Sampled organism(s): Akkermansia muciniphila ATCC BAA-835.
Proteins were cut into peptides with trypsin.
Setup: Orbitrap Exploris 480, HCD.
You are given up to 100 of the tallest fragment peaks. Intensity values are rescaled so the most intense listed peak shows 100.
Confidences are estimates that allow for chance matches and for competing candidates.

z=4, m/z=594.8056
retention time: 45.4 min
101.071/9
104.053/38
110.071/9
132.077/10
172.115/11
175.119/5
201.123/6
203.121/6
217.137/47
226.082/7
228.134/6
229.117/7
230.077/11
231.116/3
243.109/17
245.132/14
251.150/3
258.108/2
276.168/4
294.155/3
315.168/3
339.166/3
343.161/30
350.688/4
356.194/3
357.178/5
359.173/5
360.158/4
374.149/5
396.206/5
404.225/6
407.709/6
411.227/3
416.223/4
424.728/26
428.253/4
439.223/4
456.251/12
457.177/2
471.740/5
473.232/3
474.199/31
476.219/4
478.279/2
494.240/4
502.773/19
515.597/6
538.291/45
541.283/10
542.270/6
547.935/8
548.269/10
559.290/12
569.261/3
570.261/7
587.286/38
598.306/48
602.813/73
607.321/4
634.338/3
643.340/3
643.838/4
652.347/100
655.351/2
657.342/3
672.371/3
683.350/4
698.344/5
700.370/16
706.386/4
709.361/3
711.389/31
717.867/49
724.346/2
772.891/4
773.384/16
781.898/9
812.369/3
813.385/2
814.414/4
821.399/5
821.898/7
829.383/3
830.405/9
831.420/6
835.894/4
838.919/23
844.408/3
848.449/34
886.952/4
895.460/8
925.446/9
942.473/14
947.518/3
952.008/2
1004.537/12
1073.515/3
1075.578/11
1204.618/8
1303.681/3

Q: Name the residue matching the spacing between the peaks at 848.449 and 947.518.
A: The difference is 99.069, which corresponds to valine (V), residue mass 99.068.

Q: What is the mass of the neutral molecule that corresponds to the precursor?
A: 2375.193 Da, where the mass equals 4 times (m/z − 1.00728).

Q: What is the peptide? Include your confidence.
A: MINDLINQMVEAGVHLGHQTR - 99%

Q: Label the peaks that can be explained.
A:
101.071  immonium Q
104.053  immonium M
110.071  immonium H
175.119  y1
201.123  internal DL-CO
203.121  internal MV-CO
217.137  a2
228.134  internal IN
229.117  internal DL
230.077  internal ND
231.116  internal MV
243.109  internal NQ
245.132  b2
251.150  internal HL
258.108  internal EAG
276.168  y2
294.155  internal GVH
343.161  internal IND
356.194  y6 2+
357.178  internal VEAG
359.173  b3
360.158  internal MVE
374.149  internal NQM
404.225  y3
424.728  y7 2+
457.177  b4-NH3
474.199  b4
502.773  y9 2+
538.291  y10 2+
541.283  y4
559.290  a5
570.261  b5-NH3
587.286  b5
598.306  y5
602.813  y11 2+
643.340  y12-H2O 2+
643.838  y12-NH3 2+
652.347  y12 2+
672.371  a6
683.350  b6-NH3
700.370  b6
709.361  y13-NH3 2+
711.389  y6
717.867  y13 2+
772.891  y14-H2O 2+
773.384  y14-NH3 2+
781.898  y14 2+
814.414  b7
830.405  y15-NH3 2+
831.420  y7-NH3
838.919  y15 2+
848.449  y7
886.952  y16-NH3 2+
895.460  y16 2+
925.446  b8-NH3
942.473  b8
947.518  y8
952.008  y17 2+
1004.537  y9
1073.515  b9
1075.578  y10
1204.618  y11
1303.681  y12

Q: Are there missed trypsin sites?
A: No, none.

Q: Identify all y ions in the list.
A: y1, y2, y3, y4, y5, y6, y7, y8, y9, y10, y11, y12, y13, y14, y15, y16 and y17.

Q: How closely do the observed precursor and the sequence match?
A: Using the theoretical m/z of 594.8032, one obtains an error of +4.0 ppm.

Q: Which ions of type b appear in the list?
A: b2, b3, b4, b5, b6, b7, b8 and b9.